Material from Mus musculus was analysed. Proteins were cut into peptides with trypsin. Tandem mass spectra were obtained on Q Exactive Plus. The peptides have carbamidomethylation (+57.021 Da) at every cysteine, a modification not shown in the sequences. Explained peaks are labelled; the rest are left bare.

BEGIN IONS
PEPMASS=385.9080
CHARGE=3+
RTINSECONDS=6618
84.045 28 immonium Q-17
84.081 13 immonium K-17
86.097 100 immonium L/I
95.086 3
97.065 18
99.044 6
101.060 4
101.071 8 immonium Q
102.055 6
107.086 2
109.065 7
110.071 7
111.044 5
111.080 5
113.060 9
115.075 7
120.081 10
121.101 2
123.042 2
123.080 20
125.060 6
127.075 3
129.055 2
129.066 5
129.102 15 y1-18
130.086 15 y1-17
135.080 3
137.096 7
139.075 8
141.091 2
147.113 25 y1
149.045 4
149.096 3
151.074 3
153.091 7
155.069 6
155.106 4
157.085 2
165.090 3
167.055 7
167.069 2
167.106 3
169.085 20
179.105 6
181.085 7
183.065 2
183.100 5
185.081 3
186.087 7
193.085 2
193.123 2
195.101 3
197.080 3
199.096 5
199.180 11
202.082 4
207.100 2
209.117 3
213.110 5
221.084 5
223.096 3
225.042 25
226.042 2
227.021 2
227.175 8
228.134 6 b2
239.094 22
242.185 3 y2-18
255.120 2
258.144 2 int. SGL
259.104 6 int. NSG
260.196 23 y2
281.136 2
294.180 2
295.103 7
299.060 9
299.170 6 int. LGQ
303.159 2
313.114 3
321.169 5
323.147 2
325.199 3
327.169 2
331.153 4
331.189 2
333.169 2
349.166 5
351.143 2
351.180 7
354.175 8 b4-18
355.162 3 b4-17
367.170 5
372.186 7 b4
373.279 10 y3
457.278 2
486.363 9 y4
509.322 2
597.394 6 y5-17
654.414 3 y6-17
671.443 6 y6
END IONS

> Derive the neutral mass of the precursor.
It is 1154.702 Da, since (m/z − 1.00728) × 3 gives that value.

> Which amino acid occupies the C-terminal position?
K, lysine.

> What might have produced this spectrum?
LNSGLGQLILK (secure, 99%)

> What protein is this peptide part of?
Actin-binding LIM protein 1 (Ablim1, Q8K4G5), residues 694 to 704.

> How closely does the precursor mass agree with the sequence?
Since the calculated m/z is 385.9080, the error works out to -0.1 ppm.